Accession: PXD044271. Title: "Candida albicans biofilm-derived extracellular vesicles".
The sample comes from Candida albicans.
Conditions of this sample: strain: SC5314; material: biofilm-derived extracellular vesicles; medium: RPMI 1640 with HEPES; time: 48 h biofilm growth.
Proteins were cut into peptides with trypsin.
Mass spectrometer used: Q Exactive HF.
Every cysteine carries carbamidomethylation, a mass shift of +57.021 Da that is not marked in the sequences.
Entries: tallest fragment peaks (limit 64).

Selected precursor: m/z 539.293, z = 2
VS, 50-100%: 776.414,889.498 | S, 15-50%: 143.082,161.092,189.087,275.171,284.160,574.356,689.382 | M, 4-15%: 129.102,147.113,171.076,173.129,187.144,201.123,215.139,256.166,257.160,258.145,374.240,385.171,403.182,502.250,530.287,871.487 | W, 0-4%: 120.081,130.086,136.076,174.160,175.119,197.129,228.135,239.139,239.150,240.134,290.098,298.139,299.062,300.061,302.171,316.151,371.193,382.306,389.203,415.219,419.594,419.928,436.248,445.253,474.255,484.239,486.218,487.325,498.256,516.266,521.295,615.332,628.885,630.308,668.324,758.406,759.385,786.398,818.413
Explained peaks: 147.113 y1; 275.171 y2; 374.240 y3; 487.325 y4; 574.356 y5; 689.382 y6; 776.414 y7; 889.498 y8; 445.253 y8²⁺; 189.087 b2; 302.171 b3; 389.203 b4; 129.102 y1-H2O; 130.086 y1-NH3; 257.160 y2-H2O; 258.145 y2-NH3; 758.406 y7-H2O; 759.385 y7-NH3; 871.487 y8-H2O; 436.248 y8-H2O²⁺; 171.076 b2-H2O; 284.160 b3-H2O; 371.193 b4-H2O; 486.218 b5-H2O; 161.092 a2; 530.287 precursor-H2O²⁺; 173.129 int LS-CO; 187.144 int TL-CO; 197.129 int TL-H2O; 201.123 int LS; 215.139 int TL; 228.135 int VQ; 290.098 int SDS; 298.139 int LSD-H2O; 316.151 int LSD; 403.182 int LSDS; 415.219 int DSLV
Top candidate: STLSDSLVQK (prob. 99%)
Mods: none
Intensity explained: 83%
Bonds covered: 8 of 9
Protein: Elongation factor 2 (EFT2, Q5A0M4)
Location: 33-42
Taxon: Candida albicans
Measured neutral mass: 1076.571 Da